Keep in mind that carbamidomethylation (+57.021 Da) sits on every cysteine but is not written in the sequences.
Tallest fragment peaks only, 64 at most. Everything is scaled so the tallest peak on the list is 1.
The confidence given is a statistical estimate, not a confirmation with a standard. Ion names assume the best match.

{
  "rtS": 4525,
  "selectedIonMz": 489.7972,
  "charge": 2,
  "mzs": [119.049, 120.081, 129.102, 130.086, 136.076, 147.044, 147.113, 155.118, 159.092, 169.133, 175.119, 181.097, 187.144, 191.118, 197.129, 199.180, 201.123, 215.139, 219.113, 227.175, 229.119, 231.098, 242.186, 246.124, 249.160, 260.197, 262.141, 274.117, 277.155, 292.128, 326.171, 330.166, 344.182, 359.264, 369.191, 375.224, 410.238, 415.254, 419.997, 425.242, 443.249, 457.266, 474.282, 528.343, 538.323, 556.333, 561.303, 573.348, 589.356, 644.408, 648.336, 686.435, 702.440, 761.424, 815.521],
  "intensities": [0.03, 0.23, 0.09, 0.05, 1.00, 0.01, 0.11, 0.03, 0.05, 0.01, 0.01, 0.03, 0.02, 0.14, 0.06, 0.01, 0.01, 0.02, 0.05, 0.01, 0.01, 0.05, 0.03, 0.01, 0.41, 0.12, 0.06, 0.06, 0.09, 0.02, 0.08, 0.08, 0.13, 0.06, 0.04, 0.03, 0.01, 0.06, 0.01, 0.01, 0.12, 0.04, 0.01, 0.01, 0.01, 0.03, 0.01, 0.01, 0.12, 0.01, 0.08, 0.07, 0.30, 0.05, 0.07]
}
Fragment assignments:
- 147.113: y1 +K
- 260.197: y2 +L
- 359.264: y3 +V
- 589.356: y5 +TE
- 702.440: y6 +L
- 815.521: y7 +L
- 277.155: b2 +YL
- 129.102: y1-H2O
- 130.086: y1-NH3
- 242.186: y2-H2O
- 249.160: a2
- 187.144: LT-CO internal
- 197.129: LT-H2O internal
- 199.180: LL-CO internal
- 201.123: EV-CO internal
- 215.139: LT internal
- 227.175: LL internal
- 229.119: EV internal
- 231.098: TE internal
- 326.171: LTE-H2O internal
- 330.166: TEV internal
- 344.182: LTE internal
- 443.249: LTEV internal
- 457.266: LLTE internal
- 136.076: imm(Y)
Peptide: YLLTEVLK
Chance of being right: 99%
Elemental formula: C47H79N9O13
Intensity explained: 72%
Cleavages seen: 6 of 7
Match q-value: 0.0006
From protein: Uncharacterized protein (LOC101260057, A0A3Q7H1P7)
Order not fixed by the main ion series: T4-E5
Likely co-fragmented peptide: AFISWIDK, 2+, precursor 490.27. Ions: b2 219.113, y2 262.141, y3 375.224, y4 561.303, y5 648.336, y6 761.424

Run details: Sample: Solanum lycopersicum. Sample conditions: strain: Micro-Tom; material: stamens from 10 mm floral buds. The protein sample was treated with trypsin for digestion. What were the spectra measured on? Q Exactive.